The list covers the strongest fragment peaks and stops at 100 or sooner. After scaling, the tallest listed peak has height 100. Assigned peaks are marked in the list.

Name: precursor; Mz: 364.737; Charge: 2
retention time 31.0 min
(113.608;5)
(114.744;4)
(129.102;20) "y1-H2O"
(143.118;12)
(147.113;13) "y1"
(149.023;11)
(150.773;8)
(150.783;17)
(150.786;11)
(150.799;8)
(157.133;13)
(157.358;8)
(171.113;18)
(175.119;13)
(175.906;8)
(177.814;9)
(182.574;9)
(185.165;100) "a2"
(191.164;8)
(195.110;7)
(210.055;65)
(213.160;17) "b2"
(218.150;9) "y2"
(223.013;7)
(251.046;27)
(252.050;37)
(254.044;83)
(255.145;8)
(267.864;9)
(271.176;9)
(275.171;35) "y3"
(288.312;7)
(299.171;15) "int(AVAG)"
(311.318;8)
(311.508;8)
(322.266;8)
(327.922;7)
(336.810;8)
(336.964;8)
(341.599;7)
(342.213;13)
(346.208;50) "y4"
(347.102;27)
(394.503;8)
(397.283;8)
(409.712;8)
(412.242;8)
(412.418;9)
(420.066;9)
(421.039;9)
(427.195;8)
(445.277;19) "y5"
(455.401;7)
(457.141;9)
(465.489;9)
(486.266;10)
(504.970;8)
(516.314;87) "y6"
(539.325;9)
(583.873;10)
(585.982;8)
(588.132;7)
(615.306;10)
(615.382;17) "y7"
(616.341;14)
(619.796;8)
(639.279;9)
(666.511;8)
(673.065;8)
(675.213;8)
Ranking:
1) LVAVAGAK [99%]
Modifications: none; Matched intensity: 35%; Bonds covered: 7 of 7; Source protein: Importin N-terminal domain-containing protein (CHLRE_16g685901v5, A0A2K3CUQ9); Protein positions: 844-851; Residues the ladder does not order: none

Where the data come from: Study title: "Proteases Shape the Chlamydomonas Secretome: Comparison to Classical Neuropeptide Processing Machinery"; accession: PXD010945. The sample originates from Chlamydomonas reinhardtii. The sample: material: soluble secretome of mating gametes; extract: SDS-PAGE gel slice, tryptic digest. Enzyme: trypsin. Measured on Orbitrap Fusion.